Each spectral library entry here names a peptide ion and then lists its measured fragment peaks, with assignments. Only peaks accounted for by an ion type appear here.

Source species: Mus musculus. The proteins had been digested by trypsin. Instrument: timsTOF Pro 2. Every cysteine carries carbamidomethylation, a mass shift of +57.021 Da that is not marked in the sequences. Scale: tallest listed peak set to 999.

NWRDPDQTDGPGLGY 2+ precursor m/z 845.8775
273.129 157 a2
327.127 171 int DGPG
352.188 137 y3
440.209 303 b3-NH3
456.169 121 int DPDQ
457.231 431 b3
506.260 762 y5
563.279 761 y6
572.255 410 b4
661.273 397 b12-H2O 2+
670.282 618 b12 2+
670.788 654 b12 2+ isotope
678.311 168 y7
718.317 360 b13-NH3 2+
726.827 999 b13 2+
755.336 264 b14 2+
784.338 435 b6
836.866 179 parent-H2O 2+
837.376 396 parent-NH3 2+
912.395 582 b7
996.419 256 b8-NH3
1013.445 662 b8
1111.434 197 b9-NH3
1119.502 151 y11
1128.470 472 b9
1129.472 598 b9 isotope
1185.484 715 b10
1186.490 756 b10 isotope
1452.633 192 b13
Confidence: 0.99

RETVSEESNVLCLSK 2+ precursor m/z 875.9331
347.228 476 y3
469.245 181 b4-NH3
507.260 701 y4
507.725 211 b9-H2O 2+
516.726 183 b9 2+
557.755 229 b10-NH3 2+
566.266 484 b10 2+
620.344 476 y5
685.310 279 b6-NH3
702.338 319 b6
831.384 999 b7
866.930 429 parent-H2O 2+
867.417 757 parent-NH3 2+
867.923 941 parent-NH3 2+ isotope
920.487 400 y8
1032.466 730 b9
1103.540 427 a10
1131.530 876 b10
1216.616 254 a11
1244.620 648 b11
1404.642 229 b12
1517.738 198 b13
Confidence: 0.99